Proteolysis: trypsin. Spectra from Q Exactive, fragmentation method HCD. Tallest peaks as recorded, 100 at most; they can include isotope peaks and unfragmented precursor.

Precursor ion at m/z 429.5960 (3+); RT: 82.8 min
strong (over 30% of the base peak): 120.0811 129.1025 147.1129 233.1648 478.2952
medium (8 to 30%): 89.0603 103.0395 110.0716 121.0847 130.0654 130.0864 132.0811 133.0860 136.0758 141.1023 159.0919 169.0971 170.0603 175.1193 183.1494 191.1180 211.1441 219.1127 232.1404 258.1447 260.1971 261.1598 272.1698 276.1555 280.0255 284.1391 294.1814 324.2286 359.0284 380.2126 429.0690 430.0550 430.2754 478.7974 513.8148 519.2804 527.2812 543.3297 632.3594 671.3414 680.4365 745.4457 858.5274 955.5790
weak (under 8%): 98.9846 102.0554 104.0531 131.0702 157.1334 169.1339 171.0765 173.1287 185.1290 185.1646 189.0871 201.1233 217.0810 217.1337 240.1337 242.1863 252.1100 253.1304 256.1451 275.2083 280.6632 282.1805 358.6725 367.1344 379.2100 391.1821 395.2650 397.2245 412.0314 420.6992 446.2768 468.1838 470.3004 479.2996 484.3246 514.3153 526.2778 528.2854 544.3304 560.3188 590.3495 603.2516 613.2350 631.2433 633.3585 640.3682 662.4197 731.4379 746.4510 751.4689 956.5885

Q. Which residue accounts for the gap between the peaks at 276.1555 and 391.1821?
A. A residue mass of 115.0269, that of aspartate (D), matches the observed gap of 115.0266.

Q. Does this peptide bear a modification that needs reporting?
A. No, none to report.

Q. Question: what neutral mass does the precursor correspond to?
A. Using (m/z − 1.00728) × 3, the mass is 1285.766 Da.

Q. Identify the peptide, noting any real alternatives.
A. IFAPLLLKDEK
Assignment confidence: 0.99

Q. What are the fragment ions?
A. 102.0554 [Imm-E], 120.0811 [Imm-F], 121.0847 [Imm-F iso1], 129.1025 [y1-H2O], 130.0864 [y1-NH3], 147.1129 [y1], 233.1648 [a2], 258.1447 [y2-H2O], 261.1598 [b2], 276.1555 [y2], 282.1805 [int. APL], 324.2286 [int. PLL], 391.1821 [y3], 395.2650 [int. APLL], 470.3004 [int. LLKD], 478.2952 [y8²⁺], 478.7974 [y8²⁺ iso1], 479.2996 [y8²⁺ iso2], 513.8148 [y9²⁺], 514.3153 [y9²⁺ iso1], 519.2804 [y4], 632.3594 [y5], 633.3585 [y5 iso1], 680.4365 [int. PLLLKD], 745.4457 [y6], 746.4510 [y6 iso1], 858.5274 [y7], 955.5790 [y8], 956.5885 [y8 iso1]
Likely also present: TDNHYIPWLK (3+, m/z 429.56): 217.0810 [b2], 260.1971 [y2], 446.2768 [y3], 468.1838 [b4], 543.3297 [y4], 631.2433 [b5]